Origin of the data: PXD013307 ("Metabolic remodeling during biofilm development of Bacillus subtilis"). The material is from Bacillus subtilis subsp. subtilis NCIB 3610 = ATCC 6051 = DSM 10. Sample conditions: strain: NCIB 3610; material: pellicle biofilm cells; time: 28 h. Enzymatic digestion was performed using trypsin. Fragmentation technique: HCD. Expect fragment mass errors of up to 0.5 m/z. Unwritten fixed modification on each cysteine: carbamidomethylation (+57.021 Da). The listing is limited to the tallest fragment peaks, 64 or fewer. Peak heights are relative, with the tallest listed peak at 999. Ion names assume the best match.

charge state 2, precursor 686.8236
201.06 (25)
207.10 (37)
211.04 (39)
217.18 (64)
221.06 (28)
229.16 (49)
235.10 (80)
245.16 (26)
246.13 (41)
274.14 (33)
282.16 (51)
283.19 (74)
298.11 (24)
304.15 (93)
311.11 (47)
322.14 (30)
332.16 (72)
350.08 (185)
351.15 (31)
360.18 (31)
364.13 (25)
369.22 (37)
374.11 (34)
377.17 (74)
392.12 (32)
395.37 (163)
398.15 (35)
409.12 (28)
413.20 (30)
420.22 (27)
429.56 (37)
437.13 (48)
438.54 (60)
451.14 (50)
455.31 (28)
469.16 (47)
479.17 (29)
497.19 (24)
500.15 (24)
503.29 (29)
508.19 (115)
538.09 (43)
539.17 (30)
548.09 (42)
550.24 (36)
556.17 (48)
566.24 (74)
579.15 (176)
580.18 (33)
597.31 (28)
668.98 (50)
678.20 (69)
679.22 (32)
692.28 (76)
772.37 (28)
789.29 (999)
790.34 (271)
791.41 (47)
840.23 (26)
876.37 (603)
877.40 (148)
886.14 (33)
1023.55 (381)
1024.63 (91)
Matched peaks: 229.16 (y2-NH3), 246.13 (y2), 322.14 (a3), 332.16 (b3-H2O), 350.08 (b3), 351.15 (b3 M+1), 360.18 (y3-NH3), 377.17 (y3), 395.37 (y7++), 469.16 (a4), 479.17 (b4-H2O), 497.19 (b4), 508.19 (y4), 556.17 (a5), 566.24 (b5-H2O), 579.15 (y5), 580.18 (y5 M+1), 692.28 (y6), 772.37 (y7-NH3), 789.29 (y7), 790.34 (y7 M+1), 876.37 (y8), 877.40 (y8 M+1), 1023.55 (y9), 1024.63 (y9 M+1)
Rank 1: EGYFSPLAMMAR
Probability: 0.99
Share of listed intensity explained: 71%
Taxon: Bacillus subtilis
Neutral mass: 1371.633 Da
Order not shown by the fragments: E1-Y3, A11-R12